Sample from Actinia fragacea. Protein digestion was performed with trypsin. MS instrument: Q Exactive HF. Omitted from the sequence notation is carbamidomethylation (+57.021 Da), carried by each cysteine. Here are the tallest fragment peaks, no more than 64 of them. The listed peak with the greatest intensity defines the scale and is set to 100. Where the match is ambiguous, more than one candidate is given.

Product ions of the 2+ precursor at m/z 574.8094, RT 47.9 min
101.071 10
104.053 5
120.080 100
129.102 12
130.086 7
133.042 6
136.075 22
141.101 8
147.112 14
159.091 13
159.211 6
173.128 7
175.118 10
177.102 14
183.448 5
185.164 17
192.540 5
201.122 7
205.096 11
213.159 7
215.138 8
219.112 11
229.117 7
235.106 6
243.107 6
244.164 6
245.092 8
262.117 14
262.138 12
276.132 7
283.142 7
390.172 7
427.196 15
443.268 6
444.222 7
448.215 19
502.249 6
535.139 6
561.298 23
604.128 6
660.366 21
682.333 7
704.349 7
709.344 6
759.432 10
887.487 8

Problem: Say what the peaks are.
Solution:
101.071: Imm-Q
120.080: Imm-F
129.102: y1-18
130.086: y1-17
147.112: y1
159.091: Imm-W
185.164: internal VL-28
213.159: internal VL
243.107: internal NQ
245.092: b2-17
262.117: b2
262.138: y2
390.172: b3
448.215: y3
561.298: y4
660.366: y5
759.432: y6

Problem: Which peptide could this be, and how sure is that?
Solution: FNQVVLWDK, confident, 99%

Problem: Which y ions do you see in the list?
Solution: y1, y2, y3, y4, y5 and y6.

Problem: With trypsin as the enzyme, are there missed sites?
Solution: None.

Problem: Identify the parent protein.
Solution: Signal peptidase complex subunit 3 (LOC116291517, A0A6P8HHV1, Actinia tenebrosa), residues 100 to 108.

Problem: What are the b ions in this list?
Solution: b2 and b3.